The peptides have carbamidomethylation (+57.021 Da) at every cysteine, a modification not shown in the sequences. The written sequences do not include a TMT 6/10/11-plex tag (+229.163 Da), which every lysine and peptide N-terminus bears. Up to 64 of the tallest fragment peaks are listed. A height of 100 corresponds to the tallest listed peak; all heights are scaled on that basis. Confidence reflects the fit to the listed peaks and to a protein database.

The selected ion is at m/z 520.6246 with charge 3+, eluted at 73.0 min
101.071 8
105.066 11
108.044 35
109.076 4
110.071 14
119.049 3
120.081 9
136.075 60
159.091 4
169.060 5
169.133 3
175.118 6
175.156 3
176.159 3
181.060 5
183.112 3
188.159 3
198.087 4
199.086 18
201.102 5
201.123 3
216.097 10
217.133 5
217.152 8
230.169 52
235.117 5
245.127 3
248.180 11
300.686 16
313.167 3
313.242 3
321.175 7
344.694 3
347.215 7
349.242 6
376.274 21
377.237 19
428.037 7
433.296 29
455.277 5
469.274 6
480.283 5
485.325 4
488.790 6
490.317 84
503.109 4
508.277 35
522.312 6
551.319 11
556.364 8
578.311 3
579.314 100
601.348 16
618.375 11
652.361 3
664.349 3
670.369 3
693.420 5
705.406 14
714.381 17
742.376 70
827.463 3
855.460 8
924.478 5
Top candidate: FMAYLSQGGK
Assignment confidence: 99%
Mods: only the fixed ones
Molecular formula: C66[13C]8H116N14[15N]2O18S
Precursor mass error: -4.1 ppm
Matched intensity: 72%
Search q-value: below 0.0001
Neutral mass: 1558.852 Da
Order taken from the database: none
Fragment ions: 376.274 is y1 +K | 433.296 is y2 +G | 217.152 is y2^2 | 490.317 is y3 +G | 618.375 is y4 +Q | 705.406 is y5 +S | 377.237 is b1 +F | 508.277 is b2 +M | 579.314 is b3 +A | 742.376 is b4 +Y | 855.460 is b5 +L | 601.348 is y4-17 | 344.694 is y5-17^2 | 924.478 is b6-18 | 349.242 is a1 | 480.283 is a2 | 551.319 is a3 | 714.381 is a4 | 827.463 is a5 | 183.112 is internal LS-18 | 198.087 is internal SQ-18 | 201.123 is internal LS | 216.097 is internal SQ | 101.071 is immonium Q | 120.081 is immonium F | 136.075 is immonium Y | 230.169 is cleaved tag

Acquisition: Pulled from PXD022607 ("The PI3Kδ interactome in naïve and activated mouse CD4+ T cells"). The sample originates from Mus musculus. The peptides come from proteins digested with trypsin. Which instrument and fragmentation? Q Exactive Plus and HCD.